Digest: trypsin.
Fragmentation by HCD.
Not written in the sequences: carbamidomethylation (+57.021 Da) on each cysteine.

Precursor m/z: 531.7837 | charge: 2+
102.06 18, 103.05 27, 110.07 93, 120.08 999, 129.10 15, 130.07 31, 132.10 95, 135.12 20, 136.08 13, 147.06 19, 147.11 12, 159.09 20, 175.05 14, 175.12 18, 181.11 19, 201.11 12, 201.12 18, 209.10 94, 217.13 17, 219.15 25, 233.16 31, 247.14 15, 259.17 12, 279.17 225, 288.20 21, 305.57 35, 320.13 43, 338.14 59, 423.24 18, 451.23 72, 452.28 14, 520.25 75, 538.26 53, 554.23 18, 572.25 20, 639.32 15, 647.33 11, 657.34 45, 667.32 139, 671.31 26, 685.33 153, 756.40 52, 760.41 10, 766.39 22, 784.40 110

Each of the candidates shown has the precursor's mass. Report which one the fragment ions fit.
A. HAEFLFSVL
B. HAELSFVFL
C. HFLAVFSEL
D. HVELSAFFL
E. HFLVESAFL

B

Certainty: 99%
Assignments:
| m/z | ion |
|---|---|
| 102.06 | imm. E |
| 110.07 | imm. H |
| 120.08 | imm. F |
| 132.10 | y1 |
| 181.11 | a2 |
| 201.12 | int. LS |
| 209.10 | b2 |
| 219.15 | int. FV-CO |
| 247.14 | int. FV |
| 279.17 | y2 |
| 320.13 | b3-H2O |
| 338.14 | b3 |
| 423.24 | a4 |
| 451.23 | b4 |
| 520.25 | b5-H2O |
| 538.26 | b5 |
| 657.34 | a6 |
| 667.32 | b6-H2O |
| 685.33 | b6 |
| 756.40 | a7 |
| 766.39 | b7-H2O |
| 784.40 | b7 |